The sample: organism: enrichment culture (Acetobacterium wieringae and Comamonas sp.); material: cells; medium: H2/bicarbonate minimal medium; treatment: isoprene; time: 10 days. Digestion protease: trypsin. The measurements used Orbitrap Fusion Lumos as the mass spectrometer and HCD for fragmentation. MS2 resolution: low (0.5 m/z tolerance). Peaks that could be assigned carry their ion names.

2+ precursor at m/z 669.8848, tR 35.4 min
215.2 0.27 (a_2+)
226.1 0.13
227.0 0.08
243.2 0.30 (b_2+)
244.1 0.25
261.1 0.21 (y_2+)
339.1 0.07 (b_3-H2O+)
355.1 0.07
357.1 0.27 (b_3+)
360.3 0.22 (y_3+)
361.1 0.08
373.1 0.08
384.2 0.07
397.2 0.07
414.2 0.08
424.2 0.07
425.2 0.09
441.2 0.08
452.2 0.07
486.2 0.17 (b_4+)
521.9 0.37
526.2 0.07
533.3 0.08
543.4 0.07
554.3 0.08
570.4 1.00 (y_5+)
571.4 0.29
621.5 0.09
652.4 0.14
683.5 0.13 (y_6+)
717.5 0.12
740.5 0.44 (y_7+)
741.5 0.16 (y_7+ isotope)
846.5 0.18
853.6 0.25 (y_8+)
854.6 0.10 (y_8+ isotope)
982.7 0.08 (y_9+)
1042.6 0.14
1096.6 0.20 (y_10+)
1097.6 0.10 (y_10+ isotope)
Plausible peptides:
1) IENELGIPIVNK 99%
Modified residues: none; Order taken from the database: I1-E2, P8-I9, N11-K12